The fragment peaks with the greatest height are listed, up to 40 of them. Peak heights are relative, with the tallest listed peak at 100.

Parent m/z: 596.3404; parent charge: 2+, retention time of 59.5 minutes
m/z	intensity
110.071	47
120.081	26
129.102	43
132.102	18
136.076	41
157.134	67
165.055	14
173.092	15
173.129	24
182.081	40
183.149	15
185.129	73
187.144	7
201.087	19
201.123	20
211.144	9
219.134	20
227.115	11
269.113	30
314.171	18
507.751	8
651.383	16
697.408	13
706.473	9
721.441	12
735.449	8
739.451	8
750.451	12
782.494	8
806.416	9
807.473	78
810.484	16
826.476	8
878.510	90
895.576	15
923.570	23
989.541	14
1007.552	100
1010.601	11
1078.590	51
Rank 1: LAEAGVRLLSY
Conf.: 0.99
Also possible: none found
PTMs: none
Formula: C54H90N14O16
Theoretical neutral mass: 1190.6659 Da
Cleavages seen: 9 of 10
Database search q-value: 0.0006
Protein: D-3-phosphoglycerate dehydrogenase (PHGDH, O43175)
Species: Homo sapiens
Precursor neutral mass: 1190.666 Da
Labelled peaks: 136.076 imm(Y) | 157.134 a(2)+ | 173.092 int. AE-CO | 173.129 int. LS-CO | 182.081 y(1)+ | 185.129 b(2)+ | 201.087 int. AE | 201.123 int. LS | 269.113 y(2)+ | 314.171 b(3)+ | 651.383 y(5)+ | 750.451 y(6)+ | 782.494 a(8)+ | 807.473 y(7)+ | 810.484 b(8)+ | 878.510 y(8)+ | 895.576 a(9)+ | 923.570 b(9)+ | 989.541 y(9)-H2O+ | 1007.552 y(9)+ | 1010.601 b(10)+ | 1078.590 y(10)+

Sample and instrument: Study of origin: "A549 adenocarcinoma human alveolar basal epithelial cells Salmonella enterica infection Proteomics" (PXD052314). The study covers Escherichia coli and Homo sapiens. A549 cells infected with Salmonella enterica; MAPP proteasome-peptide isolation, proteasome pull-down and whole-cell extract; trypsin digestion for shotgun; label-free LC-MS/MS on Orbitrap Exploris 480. The analysis was done without digesting the sample with a protease. Run on Orbitrap Exploris 480, fragmented with HCD.